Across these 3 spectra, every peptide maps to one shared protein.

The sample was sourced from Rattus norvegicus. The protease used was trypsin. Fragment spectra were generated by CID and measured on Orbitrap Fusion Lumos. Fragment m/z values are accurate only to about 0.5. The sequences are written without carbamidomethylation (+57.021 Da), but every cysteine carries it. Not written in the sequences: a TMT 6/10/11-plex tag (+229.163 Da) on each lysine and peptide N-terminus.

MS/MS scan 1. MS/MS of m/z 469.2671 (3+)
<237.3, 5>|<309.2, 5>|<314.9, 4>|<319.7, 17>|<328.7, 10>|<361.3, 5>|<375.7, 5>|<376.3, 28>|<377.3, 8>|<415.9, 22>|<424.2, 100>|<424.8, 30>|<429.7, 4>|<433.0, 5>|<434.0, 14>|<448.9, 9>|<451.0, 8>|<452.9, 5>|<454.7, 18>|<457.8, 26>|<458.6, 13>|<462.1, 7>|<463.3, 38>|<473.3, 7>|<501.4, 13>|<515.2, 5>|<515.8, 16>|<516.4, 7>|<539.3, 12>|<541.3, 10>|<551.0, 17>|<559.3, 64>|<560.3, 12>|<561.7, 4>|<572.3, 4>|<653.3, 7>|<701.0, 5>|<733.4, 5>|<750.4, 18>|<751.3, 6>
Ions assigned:
b(4)-H2O 2+ 319.7
b(4) 2+ 328.7
b(1) 361.3
y(4) 2+ 375.7
y(1) 376.3
y(5) 2+ 424.2
precursor-H2O 3+ 463.3
b(7) 2+ 515.8
y(2) 539.3
b(3)-H2O 541.3
b(3) 559.3
b(3) isotope 560.3
y(3) 653.3
y(4)-NH3 733.4
y(4) 750.4
y(4) isotope 751.3
Leading candidate: MPTPPNYK - confident

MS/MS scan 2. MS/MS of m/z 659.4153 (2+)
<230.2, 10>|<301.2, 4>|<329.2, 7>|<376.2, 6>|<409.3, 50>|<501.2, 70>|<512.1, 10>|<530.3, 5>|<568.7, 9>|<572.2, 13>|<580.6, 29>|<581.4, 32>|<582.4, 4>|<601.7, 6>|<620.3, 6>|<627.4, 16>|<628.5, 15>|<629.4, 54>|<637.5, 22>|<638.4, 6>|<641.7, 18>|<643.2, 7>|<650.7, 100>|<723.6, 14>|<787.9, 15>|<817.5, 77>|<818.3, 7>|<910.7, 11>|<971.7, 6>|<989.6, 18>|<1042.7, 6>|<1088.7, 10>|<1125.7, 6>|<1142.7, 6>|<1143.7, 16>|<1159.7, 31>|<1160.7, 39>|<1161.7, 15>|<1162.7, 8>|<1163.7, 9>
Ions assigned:
a(1) 301.2
y(5) 2+ 409.3
b(3) 501.2
b(7) 2+ 572.2
precursor-H2O 2+ 650.7
y(5) 817.5
y(7) 989.6
b(6) 1042.7
b(7)-H2O 1125.7
b(7) 1143.7
Leading candidate: VGDKIATR - confident

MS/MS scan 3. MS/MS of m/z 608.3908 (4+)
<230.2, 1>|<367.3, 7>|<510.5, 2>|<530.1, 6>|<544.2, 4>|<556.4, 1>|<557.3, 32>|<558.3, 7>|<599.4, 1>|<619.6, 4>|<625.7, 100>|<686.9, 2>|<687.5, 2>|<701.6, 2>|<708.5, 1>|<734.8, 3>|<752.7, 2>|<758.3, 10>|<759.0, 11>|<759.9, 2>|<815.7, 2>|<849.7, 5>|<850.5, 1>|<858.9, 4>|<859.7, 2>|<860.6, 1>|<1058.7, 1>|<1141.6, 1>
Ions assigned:
y(2) 2+ 367.3
y(7) 3+ 510.5
y(5) 2+ 530.1
y(8) 3+ 544.2
b(3) 557.3
b(3) isotope 558.3
y(10) 3+ 625.7
b(8) 2+ 686.9
b(11) 2+ 849.7
Leading candidate: VLDPFTIKPLDKK - confident

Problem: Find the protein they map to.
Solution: Transketolase (Tkt, P50137).

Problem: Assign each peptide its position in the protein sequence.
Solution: MPTPPNYK (303-310), VGDKIATR (311-318), VLDPFTIKPLDKK (531-543).

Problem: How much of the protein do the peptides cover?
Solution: They account for 29 of the protein's 623 residues (5%).